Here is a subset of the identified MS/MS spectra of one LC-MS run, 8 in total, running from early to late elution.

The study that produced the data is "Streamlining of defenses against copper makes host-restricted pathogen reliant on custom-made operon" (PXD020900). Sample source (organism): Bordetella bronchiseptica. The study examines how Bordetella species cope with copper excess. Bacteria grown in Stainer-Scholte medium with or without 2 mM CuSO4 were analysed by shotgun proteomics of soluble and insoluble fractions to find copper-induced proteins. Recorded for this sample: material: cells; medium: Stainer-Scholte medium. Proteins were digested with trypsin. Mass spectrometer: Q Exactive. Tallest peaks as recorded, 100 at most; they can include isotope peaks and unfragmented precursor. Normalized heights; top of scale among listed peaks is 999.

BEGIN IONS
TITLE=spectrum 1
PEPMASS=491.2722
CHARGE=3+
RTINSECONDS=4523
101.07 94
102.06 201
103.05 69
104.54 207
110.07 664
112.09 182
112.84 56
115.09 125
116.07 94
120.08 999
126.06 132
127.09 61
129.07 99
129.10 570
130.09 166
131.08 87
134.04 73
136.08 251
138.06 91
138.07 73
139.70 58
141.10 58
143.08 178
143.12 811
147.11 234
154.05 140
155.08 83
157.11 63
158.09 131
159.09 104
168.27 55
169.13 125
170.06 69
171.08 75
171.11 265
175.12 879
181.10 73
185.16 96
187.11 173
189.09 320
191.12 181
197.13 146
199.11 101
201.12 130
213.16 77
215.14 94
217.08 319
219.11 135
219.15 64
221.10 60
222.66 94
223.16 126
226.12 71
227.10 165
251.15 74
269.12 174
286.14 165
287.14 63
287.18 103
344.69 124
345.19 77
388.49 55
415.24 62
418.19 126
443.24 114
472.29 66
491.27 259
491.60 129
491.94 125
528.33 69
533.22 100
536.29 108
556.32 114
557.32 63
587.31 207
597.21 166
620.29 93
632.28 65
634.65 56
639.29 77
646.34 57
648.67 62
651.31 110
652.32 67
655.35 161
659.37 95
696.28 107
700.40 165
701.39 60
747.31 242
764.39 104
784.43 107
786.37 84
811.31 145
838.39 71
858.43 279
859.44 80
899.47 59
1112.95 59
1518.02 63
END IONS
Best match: RAQSIIDDELRR
P(correct): 90%
Matched intensity: 19%; Protein's organism: Bordetella bronchiseptica
Ion assignments:
101.07,Imm-Q
102.06,Imm-E
112.09,Imm-R-17
157.11,y1-18
158.09,y1-17
175.12,y1
222.66,y3^2+
287.18,y4^2+
344.69,y5^2+
345.19,y5^2+ M+1
415.24,a4
443.24,b4
491.27,parent^3+
528.33,a5
556.32,b5
557.32,b5 M+1
784.43,b7
786.37,y6-17
899.47,b8

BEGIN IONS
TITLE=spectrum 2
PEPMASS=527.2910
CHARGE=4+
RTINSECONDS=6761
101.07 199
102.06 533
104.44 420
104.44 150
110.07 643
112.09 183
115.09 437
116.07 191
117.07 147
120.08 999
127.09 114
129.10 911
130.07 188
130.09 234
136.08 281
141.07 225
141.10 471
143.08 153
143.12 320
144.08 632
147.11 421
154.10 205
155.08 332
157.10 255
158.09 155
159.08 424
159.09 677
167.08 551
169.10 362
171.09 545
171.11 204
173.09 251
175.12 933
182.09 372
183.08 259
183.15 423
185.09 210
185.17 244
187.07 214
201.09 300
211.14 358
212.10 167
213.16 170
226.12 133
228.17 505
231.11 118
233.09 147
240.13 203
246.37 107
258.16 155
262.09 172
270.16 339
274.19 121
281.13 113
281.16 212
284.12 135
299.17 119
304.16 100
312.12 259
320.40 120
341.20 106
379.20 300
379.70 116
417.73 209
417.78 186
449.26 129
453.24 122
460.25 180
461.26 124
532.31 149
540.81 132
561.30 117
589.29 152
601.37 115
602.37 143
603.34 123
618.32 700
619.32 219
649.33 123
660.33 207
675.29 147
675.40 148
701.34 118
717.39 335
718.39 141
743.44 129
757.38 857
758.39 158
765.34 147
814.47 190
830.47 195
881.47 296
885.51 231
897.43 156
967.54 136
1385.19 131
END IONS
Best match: QAVPC[Carbamidomethyl]LRPEKPLVGTGVER
P(correct): 90%
Matched intensity: 21%; Protein's organism: Bordetella bronchiseptica
Ion assignments:
101.07,a1
102.06,Imm-E
112.09,Imm-R-17
158.09,y1-17
175.12,y1
182.09,b2-18
183.08,b2-17
281.16,b3-18
299.17,b3
304.16,y2
379.20,b4-17
453.24,b8-17^2+
460.25,y4
561.30,y5
603.34,y16^3+
618.32,y6
619.32,y6 M+1
717.39,y7
718.39,y7 M+1
830.47,y8

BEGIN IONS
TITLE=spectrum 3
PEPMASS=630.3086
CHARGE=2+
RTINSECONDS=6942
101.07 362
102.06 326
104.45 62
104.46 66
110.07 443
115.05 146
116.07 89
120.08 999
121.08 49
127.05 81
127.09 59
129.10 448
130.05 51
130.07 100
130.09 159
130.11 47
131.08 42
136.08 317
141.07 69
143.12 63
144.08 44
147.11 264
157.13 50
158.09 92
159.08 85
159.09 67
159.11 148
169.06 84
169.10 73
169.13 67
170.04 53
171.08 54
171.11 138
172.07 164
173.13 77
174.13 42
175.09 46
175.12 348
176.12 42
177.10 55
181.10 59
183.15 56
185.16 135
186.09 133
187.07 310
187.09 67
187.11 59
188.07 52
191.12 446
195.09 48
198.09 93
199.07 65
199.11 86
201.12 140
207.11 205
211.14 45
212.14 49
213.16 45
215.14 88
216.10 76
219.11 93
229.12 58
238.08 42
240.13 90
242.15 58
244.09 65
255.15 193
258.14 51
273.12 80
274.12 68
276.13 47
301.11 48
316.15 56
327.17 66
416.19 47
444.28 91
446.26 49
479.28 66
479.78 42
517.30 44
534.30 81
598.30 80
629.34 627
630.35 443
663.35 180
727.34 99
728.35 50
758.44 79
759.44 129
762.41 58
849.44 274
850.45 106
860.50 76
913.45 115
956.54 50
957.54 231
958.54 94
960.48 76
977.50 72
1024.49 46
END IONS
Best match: AFQSVEYIM[Oxidation]R
P(correct): 99%
Matched intensity: 34%; Protein's organism: Bordetella bronchiseptica
Ion assignments:
101.07,Imm-Q
102.06,Imm-E
120.08,Imm-F
121.08,Imm-F M+1
136.08,Imm-Y
158.09,y1-17
175.12,y1
176.12,y1 M+1
191.12,a2
219.11,b2
316.15,int SVE
416.19,b4-18
534.30,y4-64
598.30,y4
663.35,y5-64
727.34,y5
728.35,y5 M+1
762.41,y6-64
849.44,y7-64
850.45,y7-64 M+1
913.45,y7
1024.49,y8-17

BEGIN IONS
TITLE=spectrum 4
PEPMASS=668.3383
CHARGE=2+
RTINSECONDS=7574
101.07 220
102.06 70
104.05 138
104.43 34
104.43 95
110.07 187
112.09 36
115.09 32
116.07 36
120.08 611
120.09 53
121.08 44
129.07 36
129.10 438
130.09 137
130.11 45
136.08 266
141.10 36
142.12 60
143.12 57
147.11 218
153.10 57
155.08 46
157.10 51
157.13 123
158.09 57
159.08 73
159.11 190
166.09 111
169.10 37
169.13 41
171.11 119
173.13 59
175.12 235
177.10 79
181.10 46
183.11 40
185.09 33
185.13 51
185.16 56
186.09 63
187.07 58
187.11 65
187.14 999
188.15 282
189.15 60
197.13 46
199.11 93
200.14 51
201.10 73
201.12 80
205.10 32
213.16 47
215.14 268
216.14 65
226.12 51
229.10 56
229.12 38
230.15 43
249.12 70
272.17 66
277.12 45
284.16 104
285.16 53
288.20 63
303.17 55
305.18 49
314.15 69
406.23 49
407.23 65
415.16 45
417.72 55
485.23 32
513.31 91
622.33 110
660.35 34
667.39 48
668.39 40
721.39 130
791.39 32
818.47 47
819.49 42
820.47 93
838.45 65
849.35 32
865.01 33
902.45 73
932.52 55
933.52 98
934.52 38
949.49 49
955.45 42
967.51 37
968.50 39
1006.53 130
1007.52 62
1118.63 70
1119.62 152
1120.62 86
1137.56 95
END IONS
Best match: TPMGEVVGYQVR
P(correct): 99%
Matched intensity: 20%; Protein's organism: Bordetella bronchiseptica
Ion assignments:
101.07,Imm-Q
102.06,Imm-E
104.05,Imm-M
112.09,Imm-R-17
136.08,Imm-Y
158.09,y1-17
171.11,a2
175.12,y1
181.10,b2-18
199.11,b2
622.33,y5
721.39,y6
820.47,y7
949.49,y8
1006.53,y9
1137.56,y10

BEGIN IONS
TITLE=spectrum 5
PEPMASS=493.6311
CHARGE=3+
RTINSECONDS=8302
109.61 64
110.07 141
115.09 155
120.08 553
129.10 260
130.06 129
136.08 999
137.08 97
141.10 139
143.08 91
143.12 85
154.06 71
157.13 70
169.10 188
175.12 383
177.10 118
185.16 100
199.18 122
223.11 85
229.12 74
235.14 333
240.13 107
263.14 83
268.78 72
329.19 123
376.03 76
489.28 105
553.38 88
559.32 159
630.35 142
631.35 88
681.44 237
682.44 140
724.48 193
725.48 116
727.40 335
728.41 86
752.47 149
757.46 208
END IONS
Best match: RVALLAGAPAAALER
P(correct): 90%
Matched intensity: 39%; Protein's organism: Bordetella bronchiseptica
Ion assignments:
120.08,b2-17^2+
175.12,y1
240.13,int APA
553.38,b5
559.32,y5
630.35,y6
631.35,y6 M+1
681.44,b7
724.48,a8
725.48,a8 M+1
727.40,y7
728.41,y7 M+1
752.47,b8

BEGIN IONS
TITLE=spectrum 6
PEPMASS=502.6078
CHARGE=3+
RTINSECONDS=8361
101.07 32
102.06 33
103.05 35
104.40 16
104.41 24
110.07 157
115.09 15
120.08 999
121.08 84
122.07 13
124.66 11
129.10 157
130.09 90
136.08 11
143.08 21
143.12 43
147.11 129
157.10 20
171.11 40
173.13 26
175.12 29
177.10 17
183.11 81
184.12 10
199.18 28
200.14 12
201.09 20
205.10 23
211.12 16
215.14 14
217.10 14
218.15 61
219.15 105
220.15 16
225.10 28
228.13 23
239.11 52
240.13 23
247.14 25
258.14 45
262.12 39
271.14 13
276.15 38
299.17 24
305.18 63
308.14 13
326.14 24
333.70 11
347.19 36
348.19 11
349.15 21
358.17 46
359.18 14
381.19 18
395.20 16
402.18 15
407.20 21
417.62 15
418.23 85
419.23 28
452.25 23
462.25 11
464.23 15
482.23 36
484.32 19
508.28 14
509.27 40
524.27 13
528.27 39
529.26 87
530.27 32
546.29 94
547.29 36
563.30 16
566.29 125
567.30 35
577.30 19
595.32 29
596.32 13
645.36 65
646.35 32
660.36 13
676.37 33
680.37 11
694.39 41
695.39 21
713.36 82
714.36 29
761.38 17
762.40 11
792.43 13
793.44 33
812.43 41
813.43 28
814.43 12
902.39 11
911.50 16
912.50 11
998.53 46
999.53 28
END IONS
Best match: LGVTHSVVFGGFSAK
P(correct): 99%
Matched intensity: 68%; Protein's organism: Bordetella bronchiseptica
Ion assignments:
110.07,Imm-H
120.08,Imm-F
121.08,Imm-F M+1
129.10,y1-18
130.09,y1-17
143.12,a2
147.11,y1
157.10,int GV
171.11,b2
177.10,int FG-28
200.14,y2-18
205.10,int FG
211.12,int TH-28
218.15,y2
219.15,int VF-28
220.15,int VF-28 M+1
225.10,int HS
239.11,int TH
240.13,int GVT-18
247.14,int VF
258.14,int GVT
262.12,int FGG
305.18,y3
308.14,int THS-18
326.14,int THS
395.20,int GVTH
452.25,y4
508.28,b5
509.27,y5
566.29,y6
567.30,y6 M+1
577.30,b6-18
595.32,b6
596.32,b6 M+1
676.37,b7-18
694.39,b7
695.39,b7 M+1
713.36,y7
714.36,y7 M+1
793.44,b8
812.43,y8
813.43,y8 M+1
814.43,y8 M+2
911.50,y9
912.50,y9 M+1
998.53,y10
999.53,y10 M+1

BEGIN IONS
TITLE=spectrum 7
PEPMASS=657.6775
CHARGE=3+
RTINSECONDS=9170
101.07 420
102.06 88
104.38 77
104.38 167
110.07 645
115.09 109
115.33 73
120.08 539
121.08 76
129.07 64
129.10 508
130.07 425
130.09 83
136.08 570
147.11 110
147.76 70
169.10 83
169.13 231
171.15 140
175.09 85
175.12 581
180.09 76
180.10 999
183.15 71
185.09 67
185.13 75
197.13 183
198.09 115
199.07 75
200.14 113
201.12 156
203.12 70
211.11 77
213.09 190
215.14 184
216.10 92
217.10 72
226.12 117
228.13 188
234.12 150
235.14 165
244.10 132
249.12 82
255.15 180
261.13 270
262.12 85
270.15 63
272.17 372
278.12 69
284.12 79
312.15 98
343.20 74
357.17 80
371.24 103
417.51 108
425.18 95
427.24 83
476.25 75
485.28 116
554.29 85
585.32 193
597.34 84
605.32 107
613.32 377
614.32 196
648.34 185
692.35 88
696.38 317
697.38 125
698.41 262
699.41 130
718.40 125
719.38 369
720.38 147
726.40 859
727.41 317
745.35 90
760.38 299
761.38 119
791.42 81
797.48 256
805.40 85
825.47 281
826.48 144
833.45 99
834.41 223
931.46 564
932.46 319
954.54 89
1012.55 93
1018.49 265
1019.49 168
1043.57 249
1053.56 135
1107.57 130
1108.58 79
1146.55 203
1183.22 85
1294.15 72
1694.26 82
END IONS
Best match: RVGGGWLVQSPDAYNVPR
P(correct): 99%
Matched intensity: 45%; Protein's organism: Bordetella bronchiseptica
Ion assignments:
101.07,Imm-Q
120.08,b2-17^2+
136.08,Imm-Y
175.12,y1
255.15,y2-17
272.17,y2
284.12,int PDA
371.24,y3
427.24,b5
485.28,y4
585.32,a6
613.32,b6
614.32,b6 M+1
648.34,y5
698.41,a7
699.41,a7 M+1
719.38,y6
720.38,y6 M+1
726.40,b7
727.41,b7 M+1
797.48,a8
825.47,b8
834.41,y7
931.46,y8
932.46,y8 M+1
1018.49,y9
1019.49,y9 M+1
1146.55,y10

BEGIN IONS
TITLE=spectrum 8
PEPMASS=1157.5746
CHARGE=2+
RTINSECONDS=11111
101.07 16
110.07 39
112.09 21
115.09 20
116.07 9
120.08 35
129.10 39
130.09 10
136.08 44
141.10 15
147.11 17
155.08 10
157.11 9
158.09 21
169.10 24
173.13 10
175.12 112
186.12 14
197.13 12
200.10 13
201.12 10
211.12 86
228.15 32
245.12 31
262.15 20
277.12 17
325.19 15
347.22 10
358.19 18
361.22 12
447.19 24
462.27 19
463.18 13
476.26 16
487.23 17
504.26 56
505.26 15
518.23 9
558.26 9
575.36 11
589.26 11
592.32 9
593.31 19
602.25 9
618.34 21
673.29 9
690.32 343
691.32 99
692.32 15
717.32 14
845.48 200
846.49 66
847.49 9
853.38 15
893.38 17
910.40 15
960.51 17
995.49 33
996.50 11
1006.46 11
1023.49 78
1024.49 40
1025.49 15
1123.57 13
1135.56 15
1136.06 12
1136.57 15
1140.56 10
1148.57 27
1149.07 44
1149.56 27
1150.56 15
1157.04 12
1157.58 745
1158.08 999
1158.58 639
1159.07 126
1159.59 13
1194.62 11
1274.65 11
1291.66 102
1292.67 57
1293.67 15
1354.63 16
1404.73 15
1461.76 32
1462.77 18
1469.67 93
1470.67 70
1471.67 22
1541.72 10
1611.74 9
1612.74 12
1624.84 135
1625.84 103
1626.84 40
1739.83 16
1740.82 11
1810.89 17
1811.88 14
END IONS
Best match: ARFEADYGLPAYDAAQLTVSR
P(correct): 99%
Matched intensity: 93%; Protein's organism: Bordetella bronchiseptica
Ion assignments:
101.07,Imm-Q
112.09,Imm-R-17
120.08,Imm-F
136.08,Imm-Y
141.10,int PA-28
157.11,y1-18
158.09,y1-17
169.10,int PA
173.13,int TV-28
175.12,y1
200.10,int AQ
201.12,int TV
211.12,b2-17
228.15,b2
245.12,y2-17
262.15,y2
277.12,int FE
347.22,a3
358.19,b3-17
361.22,y3
447.19,int PAYD
462.27,y4
463.18,int FEAD
476.26,a4
487.23,b4-17
504.26,b4
505.26,b4 M+1
518.23,int PAYDA
558.26,b5-17
575.36,y5
589.26,int PAYDAA
673.29,b6-17
690.32,b6
691.32,b6 M+1
692.32,b6 M+2
845.48,y8
846.49,y8 M+1
847.49,y8 M+2
853.38,b7
893.38,b8-17
910.40,b8
960.51,y9
995.49,a9
996.50,a9 M+1
1006.46,b9-17
1023.49,b9
1024.49,b9 M+1
1025.49,b9 M+2
1123.57,y10
1148.57,parent-18^2+
1149.07,parent-17^2+
1149.56,parent-17^2+ M+1
1157.58,parent^2+
1158.08,parent^2+ M+1
1158.58,parent^2+ M+2
1159.07,parent^2+ M+3
1194.62,y11
1274.65,y12-17
1291.66,y12
1292.67,y12 M+1
1293.67,y12 M+2
1354.63,b12
1404.73,y13
1461.76,y14
1462.77,y14 M+1
1469.67,b13
1470.67,b13 M+1
1471.67,b13 M+2
1611.74,b15
1612.74,b15 M+1
1624.84,y15
1625.84,y15 M+1
1626.84,y15 M+2
1739.83,b16
1810.89,y17
1811.88,y17 M+1